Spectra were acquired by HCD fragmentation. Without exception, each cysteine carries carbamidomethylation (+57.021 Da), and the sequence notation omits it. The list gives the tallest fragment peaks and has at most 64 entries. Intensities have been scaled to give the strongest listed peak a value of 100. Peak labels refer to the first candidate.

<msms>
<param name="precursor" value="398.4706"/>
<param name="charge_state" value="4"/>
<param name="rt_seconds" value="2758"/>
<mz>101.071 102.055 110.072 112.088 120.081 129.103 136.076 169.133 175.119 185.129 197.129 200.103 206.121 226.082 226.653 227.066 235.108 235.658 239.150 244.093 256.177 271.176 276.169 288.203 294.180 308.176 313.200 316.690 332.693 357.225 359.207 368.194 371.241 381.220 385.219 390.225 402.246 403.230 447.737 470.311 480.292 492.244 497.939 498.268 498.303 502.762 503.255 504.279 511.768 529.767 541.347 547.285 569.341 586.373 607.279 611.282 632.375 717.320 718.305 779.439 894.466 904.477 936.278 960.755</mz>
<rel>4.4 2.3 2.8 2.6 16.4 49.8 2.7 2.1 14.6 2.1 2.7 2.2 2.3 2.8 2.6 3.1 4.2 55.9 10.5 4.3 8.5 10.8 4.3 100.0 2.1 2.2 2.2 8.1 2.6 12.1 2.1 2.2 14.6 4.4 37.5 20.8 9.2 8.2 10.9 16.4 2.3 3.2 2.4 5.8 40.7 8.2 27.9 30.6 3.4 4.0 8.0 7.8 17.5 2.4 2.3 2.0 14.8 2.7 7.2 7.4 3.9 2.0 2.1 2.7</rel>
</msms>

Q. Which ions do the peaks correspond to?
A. 175.119 -> y_1, 288.203 -> y_2, 403.230 -> y_3, 504.279 -> y_4, 632.375 -> y_5, 316.690 -> y_5++, 779.439 -> y_6, 390.225 -> y_6++, 894.466 -> y_7, 447.737 -> y_7++, 511.768 -> y_8++, 547.285 -> y_9++, 497.939 -> y_12+++, 256.177 -> b_2, 385.219 -> b_3, 498.303 -> b_4, 569.341 -> b_5, 271.176 -> y_2-NH3, 308.176 -> y_5-NH3++, 381.220 -> y_6-H2O++, 502.762 -> y_8-H2O++, 503.255 -> y_8-NH3++, 239.150 -> b_2-NH3, 120.081 -> b_2-NH3++, 368.194 -> b_3-NH3, 480.292 -> b_4-H2O, 276.169 -> b_5-H2O++, 357.225 -> a_3, 470.311 -> a_4, 541.347 -> a_5, 185.129 -> internal-IA, 200.103 -> internal-AQ, 244.093 -> internal-QD, 492.244 -> internal-DFKT, 101.071 -> imm(Q), 102.055 -> imm(E), 112.088 -> imm(R-NH3)

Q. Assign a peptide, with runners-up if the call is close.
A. VREIAQDFKTDLR [99%]